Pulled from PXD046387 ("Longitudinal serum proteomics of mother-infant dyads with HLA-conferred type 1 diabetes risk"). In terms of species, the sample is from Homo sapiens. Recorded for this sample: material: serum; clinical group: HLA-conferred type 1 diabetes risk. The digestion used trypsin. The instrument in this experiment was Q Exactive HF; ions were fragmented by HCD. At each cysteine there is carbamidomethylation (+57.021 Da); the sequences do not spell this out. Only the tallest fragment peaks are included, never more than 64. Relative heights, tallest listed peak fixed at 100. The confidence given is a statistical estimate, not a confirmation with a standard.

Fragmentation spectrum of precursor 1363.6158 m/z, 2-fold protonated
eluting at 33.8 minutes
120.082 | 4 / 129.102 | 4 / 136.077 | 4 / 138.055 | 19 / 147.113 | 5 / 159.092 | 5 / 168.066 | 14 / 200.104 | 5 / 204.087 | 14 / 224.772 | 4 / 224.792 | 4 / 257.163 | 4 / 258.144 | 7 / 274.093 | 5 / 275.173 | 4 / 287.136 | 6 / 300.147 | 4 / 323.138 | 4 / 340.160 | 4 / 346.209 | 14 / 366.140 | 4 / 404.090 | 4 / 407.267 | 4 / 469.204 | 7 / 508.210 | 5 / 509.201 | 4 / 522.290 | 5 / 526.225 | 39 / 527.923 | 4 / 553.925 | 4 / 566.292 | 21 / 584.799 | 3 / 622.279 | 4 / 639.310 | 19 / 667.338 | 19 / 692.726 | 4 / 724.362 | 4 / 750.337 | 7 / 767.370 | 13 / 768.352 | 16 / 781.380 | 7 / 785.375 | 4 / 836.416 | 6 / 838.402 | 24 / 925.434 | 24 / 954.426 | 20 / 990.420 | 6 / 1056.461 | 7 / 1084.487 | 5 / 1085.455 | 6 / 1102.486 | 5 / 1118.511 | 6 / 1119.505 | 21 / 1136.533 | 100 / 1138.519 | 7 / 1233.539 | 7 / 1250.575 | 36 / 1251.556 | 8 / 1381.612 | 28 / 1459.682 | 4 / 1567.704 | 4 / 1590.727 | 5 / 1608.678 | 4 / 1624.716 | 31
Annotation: 147.113 [y1 +K] | 275.173 [y2 +Q] | 346.209 [y3 +A] | 566.292 [y5 +GY] | 667.338 [y6 +T] | 781.380 [y7 +N] | 838.402 [y8 +G] | 925.434 [y9 +S] | 1136.533 [y11 +PN] | 1250.575 [y12 +N] | 1381.612 [y13 +M] | 1567.704 [y14 +W] | 1624.716 [y15 +G] | 200.104 [b2 +QA] | 785.375 [b8] | 1102.486 [b10 +WM] | 129.102 [y1-H2O] | 258.144 [y2-NH3] | 1118.511 [y11-H2O] | 1119.505 [y11-NH3] | 1233.539 [y12-NH3] | 340.160 [b4-H2O] | 469.204 [b5-NH3] | 526.225 [b6-NH3] | 639.310 [b7-NH3] | 767.370 [b8-H2O] | 768.352 [b8-NH3] | 954.426 [b9-NH3] | 1084.487 [b10-H2O] | 1085.455 [b10-NH3] | 287.136 [internal TGQ] | 136.077 [immonium Y] | 159.092 [immonium W]
Peptide call: QATGQGLEWMGWMNPNSGNTGYAQK
ID confidence: 0.90
Modified residues: none
Intensity explained: 74%
Bond coverage: 15 of 24
Observed mass: 2725.217 Da
Order taken from the database: Q1-A2, T3-E8, W9-M10, P15-N16, G21-Y22